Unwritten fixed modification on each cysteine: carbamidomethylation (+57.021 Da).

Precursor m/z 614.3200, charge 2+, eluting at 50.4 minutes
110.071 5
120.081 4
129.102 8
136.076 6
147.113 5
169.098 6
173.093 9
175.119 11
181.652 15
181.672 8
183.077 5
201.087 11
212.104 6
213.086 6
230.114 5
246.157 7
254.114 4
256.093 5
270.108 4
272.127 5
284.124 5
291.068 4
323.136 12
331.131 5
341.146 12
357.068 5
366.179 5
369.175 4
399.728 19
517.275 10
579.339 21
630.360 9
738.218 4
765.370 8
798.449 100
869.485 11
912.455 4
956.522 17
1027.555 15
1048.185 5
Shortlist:
1. EAASAPALAEAAR (99%)
PTMs: none; Elemental formula: C51H86N16O19; Calculated monoisotopic mass: 1226.6255 Da; Matched intensity: 64%; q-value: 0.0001; Species: Mycobacterium tuberculosis
Fragment ions:
| m/z | ion |
|---|---|
| 175.119 | y1+ |
| 246.157 | y2+ |
| 517.275 | y5+ |
| 630.360 | y6+ |
| 798.449 | y8+ |
| 399.728 | y8++ |
| 869.485 | y9+ |
| 956.522 | y10+ |
| 1027.555 | y11+ |
| 201.087 | b2+ |
| 272.127 | b3+ |
| 183.077 | b2-H2O+ |
| 254.114 | b3-H2O+ |
| 341.146 | b4-H2O+ |
| 173.093 | a2+ |
| 169.098 | int. AP |
| 212.104 | int. AAS-H2O |
| 230.114 | int. AAS |

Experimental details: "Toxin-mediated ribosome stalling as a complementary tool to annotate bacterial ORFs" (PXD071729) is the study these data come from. Species: Mycobacterium tuberculosis H37Rv. The digesting enzyme was trypsin. The instrument in this experiment was Orbitrap Eclipse.